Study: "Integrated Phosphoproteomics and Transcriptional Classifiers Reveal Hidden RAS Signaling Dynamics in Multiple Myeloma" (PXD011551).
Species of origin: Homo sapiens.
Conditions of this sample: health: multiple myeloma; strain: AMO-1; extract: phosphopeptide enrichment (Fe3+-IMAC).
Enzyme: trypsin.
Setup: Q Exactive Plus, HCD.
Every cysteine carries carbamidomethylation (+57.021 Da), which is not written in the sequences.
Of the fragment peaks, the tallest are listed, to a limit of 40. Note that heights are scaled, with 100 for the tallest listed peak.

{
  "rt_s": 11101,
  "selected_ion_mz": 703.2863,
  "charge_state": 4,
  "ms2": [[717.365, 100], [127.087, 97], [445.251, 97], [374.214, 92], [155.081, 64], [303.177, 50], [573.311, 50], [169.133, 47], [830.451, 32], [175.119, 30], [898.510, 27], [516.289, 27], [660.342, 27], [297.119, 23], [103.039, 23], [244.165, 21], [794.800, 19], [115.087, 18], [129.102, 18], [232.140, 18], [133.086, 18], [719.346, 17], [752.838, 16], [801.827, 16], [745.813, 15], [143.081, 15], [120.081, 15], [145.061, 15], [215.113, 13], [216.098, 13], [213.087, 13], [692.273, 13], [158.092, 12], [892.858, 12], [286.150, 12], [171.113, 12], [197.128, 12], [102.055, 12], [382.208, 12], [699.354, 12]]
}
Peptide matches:
  GPPDFS(+79.97)S(+79.97)DEEREPT(+79.97)PVLGSGAAAAGR - 0.75
Annotation:
- 175.119: y1
- 232.140: y2
- 303.177: y3
- 374.214: y4
- 445.251: y5
- 516.289: y6
- 573.311: y7
- 660.342: y8
- 717.365: y9
- 830.451: y10
- 155.081: b2
- 158.092: y1-17
- 215.113: y2-17
- 286.150: y3-17
- 699.354: y9-18
- 127.087: a2
- 115.087: internal AA-28
- 143.081: internal AA
- 145.061: internal GS
- 169.133: internal PV-28
- 171.113: internal LG
- 197.128: internal PV
- 213.087: internal PD
- 216.098: internal SGA
- 102.055: imm(E)
- 120.081: imm(F)